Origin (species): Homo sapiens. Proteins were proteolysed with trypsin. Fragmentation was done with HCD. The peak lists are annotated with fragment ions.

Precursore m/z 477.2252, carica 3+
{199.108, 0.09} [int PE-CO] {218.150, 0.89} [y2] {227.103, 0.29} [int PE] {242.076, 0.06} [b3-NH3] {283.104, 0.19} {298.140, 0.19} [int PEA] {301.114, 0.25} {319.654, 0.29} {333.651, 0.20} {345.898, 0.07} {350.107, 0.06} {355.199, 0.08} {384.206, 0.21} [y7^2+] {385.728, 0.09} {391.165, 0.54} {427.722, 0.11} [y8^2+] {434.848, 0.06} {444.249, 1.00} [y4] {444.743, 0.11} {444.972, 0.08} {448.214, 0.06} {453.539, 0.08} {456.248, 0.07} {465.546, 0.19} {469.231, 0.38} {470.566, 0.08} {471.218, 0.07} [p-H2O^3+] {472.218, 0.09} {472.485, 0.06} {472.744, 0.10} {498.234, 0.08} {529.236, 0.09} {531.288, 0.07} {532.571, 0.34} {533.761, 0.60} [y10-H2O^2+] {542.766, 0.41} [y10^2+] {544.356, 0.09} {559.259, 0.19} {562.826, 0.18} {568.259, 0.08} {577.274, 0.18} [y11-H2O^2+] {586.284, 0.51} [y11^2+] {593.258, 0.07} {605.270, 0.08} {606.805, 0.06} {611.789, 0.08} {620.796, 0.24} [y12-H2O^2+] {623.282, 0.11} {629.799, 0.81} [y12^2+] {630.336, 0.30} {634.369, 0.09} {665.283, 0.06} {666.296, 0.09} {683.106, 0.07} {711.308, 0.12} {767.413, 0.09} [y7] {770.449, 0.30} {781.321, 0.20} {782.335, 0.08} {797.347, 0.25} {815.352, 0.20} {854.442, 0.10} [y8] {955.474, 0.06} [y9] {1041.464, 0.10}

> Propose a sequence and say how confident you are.
GNSSETSHSVPEAK
ID confidence: confident, 99%
Other contenders: none found

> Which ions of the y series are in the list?
y2, y4, y7, y8, y9, y10, y11 and y12.

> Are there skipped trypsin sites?
Missed cleavages: none.